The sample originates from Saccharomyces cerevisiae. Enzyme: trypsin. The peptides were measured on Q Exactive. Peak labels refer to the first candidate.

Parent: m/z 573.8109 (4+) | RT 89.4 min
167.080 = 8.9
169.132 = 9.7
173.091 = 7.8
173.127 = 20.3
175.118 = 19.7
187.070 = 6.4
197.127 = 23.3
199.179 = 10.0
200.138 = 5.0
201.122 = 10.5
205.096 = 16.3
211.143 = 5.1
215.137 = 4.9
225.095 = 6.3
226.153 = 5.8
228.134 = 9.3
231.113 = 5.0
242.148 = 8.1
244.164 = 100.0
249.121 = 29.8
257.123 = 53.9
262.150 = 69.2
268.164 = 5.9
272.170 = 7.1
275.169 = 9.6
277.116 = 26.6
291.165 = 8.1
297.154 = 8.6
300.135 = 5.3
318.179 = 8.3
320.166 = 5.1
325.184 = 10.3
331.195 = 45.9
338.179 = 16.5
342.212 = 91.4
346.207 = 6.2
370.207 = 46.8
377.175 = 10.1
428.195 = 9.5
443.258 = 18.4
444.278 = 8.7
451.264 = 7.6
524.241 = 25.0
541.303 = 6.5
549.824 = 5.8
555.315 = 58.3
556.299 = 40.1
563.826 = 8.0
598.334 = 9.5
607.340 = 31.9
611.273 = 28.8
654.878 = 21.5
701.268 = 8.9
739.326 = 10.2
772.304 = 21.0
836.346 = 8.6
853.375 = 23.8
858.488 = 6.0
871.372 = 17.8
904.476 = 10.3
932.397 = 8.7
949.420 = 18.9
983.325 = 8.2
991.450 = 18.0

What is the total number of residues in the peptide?
Its length is 20 residues.

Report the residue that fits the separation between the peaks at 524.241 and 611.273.
gap=87.032; residue=serine (S); residue mass=87.032

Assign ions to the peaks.
175.12 y1, 262.15 y2, 377.18 y3, 524.24 y4, 611.27 y5, 739.33 y6, 853.38 y7, 201.12 b2, 338.18 b3, 451.26 b4, 563.83 b10 2+, 607.34 b11 2+, 836.35 y7-NH3, 320.17 b3-H2O, 555.32 b10-NH3 2+, 598.33 b11-H2O 2+, 654.88 b12-H2O 2+, 173.13 a2

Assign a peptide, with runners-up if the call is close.
1) LSHLLTRPAHSIINQSFDSR | near certain

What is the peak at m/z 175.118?
Peak m/z 175.118 -> y1: the last residue (R), charge 1+.